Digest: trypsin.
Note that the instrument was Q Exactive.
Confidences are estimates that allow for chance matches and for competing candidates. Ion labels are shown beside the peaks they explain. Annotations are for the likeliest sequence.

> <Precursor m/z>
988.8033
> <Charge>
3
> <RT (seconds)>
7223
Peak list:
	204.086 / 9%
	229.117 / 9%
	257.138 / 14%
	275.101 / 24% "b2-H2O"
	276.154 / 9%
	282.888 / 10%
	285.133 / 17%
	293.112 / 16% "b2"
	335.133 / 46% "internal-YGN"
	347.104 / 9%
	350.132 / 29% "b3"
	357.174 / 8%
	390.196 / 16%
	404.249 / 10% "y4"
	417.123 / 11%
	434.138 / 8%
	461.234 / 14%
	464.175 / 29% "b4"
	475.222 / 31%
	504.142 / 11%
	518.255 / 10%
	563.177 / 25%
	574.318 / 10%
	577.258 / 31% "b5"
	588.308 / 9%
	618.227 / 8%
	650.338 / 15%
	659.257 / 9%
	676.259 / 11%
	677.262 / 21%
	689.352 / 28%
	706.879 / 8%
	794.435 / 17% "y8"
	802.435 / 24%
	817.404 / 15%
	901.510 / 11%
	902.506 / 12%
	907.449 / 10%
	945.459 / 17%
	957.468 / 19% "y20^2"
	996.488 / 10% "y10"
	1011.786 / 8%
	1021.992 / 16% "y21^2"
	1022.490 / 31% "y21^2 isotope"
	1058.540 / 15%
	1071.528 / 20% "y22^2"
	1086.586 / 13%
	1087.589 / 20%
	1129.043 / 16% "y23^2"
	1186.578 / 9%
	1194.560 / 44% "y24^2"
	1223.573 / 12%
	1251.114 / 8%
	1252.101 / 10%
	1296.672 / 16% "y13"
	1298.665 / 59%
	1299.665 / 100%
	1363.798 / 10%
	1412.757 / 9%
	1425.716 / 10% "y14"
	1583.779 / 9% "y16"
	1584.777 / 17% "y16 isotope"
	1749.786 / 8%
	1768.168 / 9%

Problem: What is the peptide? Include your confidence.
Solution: [+42.0106]-SYGNIMDVETTGASAETAKSDGLGYTGVK
Chance of being right: 90%
Next best: none close
Further peaks fit a co-eluting peptide: LLDGEDFQLQDALQDQK (2+), giving 390.20 -> y3, 518.26 -> y4, 817.40 -> y7, 945.46 -> y8, 1058.54 -> y9, 1749.79 -> y15